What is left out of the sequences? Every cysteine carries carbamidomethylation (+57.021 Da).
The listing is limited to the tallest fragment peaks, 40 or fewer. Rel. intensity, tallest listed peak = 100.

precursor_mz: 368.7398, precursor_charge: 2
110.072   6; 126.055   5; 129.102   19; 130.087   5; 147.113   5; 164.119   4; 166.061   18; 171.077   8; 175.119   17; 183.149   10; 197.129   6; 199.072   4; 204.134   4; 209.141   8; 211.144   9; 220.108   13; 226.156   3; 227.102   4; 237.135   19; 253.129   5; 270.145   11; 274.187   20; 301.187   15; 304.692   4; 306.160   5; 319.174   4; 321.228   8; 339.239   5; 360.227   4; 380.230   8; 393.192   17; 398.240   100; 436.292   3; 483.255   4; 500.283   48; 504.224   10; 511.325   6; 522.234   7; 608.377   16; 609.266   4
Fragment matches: {"129.102": "y1-H2O", "130.087": "y1-NH3", "147.113": "y1", "204.134": "y2", "226.156": "b2", "301.187": "y3", "304.692": "y6++", "321.228": "b3-H2O", "339.239": "b3", "360.227": "precursor-NH3++", "380.230": "y4-H2O", "398.240": "y4", "436.292": "b4", "511.325": "y5", "608.377": "y6"}
Call: KPLPPGK (secure)
Modified residues: none | Chemical formula: C35H61N9O8 | Calculated mass: 735.4643 Da | Bond coverage: 6 of 6 | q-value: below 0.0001 | Measured neutral mass: 735.465 Da | Residues the ladder does not order: none

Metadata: The sample was sourced from Moorella thermoacetica ATCC 39073. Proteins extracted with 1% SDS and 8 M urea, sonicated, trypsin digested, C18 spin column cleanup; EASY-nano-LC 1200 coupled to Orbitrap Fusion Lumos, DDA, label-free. Conditions of this sample: strain: ATCC 39073. Cleaved with trypsin. Spectra were recorded on Orbitrap Fusion Lumos using HCD fragmentation.